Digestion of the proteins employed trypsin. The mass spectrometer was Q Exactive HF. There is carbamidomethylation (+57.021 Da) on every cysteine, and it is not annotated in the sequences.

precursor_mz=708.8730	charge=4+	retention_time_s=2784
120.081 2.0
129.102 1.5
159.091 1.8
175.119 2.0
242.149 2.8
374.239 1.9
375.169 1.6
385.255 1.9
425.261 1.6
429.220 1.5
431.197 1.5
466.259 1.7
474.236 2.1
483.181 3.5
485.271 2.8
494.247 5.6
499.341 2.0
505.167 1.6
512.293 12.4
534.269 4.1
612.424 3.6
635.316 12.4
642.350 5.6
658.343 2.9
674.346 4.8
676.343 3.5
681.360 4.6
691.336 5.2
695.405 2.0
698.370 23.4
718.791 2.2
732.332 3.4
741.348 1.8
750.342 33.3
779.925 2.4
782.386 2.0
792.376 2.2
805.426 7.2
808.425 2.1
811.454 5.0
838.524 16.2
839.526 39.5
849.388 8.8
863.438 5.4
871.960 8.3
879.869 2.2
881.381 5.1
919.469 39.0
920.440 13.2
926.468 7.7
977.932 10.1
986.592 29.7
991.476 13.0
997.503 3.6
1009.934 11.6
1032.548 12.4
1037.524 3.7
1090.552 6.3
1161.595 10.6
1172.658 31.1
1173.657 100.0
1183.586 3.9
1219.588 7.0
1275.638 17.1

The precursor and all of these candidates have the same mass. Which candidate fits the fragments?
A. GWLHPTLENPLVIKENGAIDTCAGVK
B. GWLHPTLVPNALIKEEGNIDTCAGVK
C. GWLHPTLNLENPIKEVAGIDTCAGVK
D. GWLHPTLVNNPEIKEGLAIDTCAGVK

Choice C (GWLHPTLNLENPIKEVAGIDTCAGVK). Number of matched b and y ions: 8 for A, 8 for B, 17 for C and 8 for D.

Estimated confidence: 99%
Labelled peaks:
129.102: y1-H2O
159.091: imm(W)
242.149: internal-AGI
374.239: y4
494.247: b4
534.269: y5
635.316: y6
674.346: y13²⁺
732.332: y7-H2O
750.342: y7
805.426: b7
863.438: y8
871.960: b15²⁺
919.469: b8
920.440: y9
991.476: y10
1032.548: b9
1090.552: y11
1161.595: b10
1219.588: y12
1275.638: b11